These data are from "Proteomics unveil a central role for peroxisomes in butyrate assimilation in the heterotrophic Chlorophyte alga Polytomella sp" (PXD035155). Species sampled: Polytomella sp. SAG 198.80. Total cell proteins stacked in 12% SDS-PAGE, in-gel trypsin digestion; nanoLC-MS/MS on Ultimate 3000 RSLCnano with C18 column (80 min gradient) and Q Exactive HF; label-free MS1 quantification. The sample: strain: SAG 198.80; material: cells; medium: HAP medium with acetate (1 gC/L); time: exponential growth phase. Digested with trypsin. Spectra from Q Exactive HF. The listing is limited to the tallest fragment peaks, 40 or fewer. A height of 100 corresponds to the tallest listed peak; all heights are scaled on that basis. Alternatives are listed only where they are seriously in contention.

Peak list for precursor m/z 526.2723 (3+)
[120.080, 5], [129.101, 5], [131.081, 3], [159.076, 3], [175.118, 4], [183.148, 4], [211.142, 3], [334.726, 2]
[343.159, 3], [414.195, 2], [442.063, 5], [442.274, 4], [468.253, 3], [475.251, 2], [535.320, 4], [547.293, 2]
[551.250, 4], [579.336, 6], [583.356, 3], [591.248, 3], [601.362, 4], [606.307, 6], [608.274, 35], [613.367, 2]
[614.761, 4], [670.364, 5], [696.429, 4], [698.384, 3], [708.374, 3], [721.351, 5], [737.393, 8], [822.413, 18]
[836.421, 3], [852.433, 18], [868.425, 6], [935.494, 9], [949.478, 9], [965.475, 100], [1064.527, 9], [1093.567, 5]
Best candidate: SADPLKPFIGGGFDR
P(correct): 99%
Modified residues: none | Molecular formula: C72H109N19O21 | Calculated monoisotopic mass: 1575.8045 Da | Precursor mass error: -6.0 ppm | Cleavages seen: 8 of 14 | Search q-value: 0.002 | Measured neutral mass: 1575.795 Da | Residues whose order the peaks leave open: S1-A2, D3-L5, G11-D14
Explained peaks:
120.080 → immonium F
131.081 → a2
159.076 → b2
175.118 → y1
183.148 → int. PL-CO
211.142 → int. PL
547.293 → y10^2
551.250 → y5
583.356 → int. PLKPF
591.248 → y6-NH3
608.274 → y6
721.351 → y7
868.425 → y8
965.475 → y9
1093.567 → y10